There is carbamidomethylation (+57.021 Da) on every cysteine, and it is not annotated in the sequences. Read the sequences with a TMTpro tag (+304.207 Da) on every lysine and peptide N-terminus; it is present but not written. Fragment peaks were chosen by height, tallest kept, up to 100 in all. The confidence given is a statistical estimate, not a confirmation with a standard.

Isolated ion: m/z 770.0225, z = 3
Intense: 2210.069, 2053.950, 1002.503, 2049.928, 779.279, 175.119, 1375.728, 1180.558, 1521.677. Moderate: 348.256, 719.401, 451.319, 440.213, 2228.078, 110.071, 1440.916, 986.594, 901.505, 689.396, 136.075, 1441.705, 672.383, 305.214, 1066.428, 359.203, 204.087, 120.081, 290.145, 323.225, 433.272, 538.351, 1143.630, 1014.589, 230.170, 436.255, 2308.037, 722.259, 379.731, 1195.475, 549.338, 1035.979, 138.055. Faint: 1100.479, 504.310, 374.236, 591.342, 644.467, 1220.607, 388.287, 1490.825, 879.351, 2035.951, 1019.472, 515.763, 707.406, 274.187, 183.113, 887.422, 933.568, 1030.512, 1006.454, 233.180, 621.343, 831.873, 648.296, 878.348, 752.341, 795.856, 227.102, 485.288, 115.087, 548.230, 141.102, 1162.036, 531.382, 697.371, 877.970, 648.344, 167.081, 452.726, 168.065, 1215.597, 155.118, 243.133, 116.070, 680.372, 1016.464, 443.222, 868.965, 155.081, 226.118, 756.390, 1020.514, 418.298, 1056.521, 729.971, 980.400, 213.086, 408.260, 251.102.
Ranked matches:
1) MLAS[Phospho]PEDFETVREEDR, probability 0.99
Modifications: phosphorylation on S4
Chemical formula: C88[13C]7H152N23[15N]2O37PS
Theoretical neutral mass: 2307.0415 Da
Error: +1.8 ppm
Bond coverage: 9 of 15
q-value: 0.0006
Assigned peaks: y1 = 175.119, y2 = 290.145, y4 = 548.230, y7++ = 452.726, y9 = 1180.558, y10++ = 648.296, y12 = 1521.677, b1 = 436.255, b2 = 549.338, y7-NH3 = 887.422, y8-NH3 = 1016.464, y12-H2O++ = 752.341, y13-H3PO4++ = 795.856, b4-H3PO4 = 689.396, b7-H3PO4 = 1030.512, b15-H3PO4 = 2035.951, a1 = 408.260, p = 2308.037, imm F = 120.081, whole tag = 305.214

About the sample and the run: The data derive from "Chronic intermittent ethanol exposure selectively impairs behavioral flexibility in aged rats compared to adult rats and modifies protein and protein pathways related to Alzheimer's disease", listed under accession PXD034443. Sampled organism(s): Rattus norvegicus. Sample conditions: material: hippocampus; time: aged (70 weeks old at start); extract: phosphopeptide enrichment; tmt mix: ethanol gavage and water gavage rats; fraction: 4. The protease here was trypsin. The instrument used was Q Exactive HF.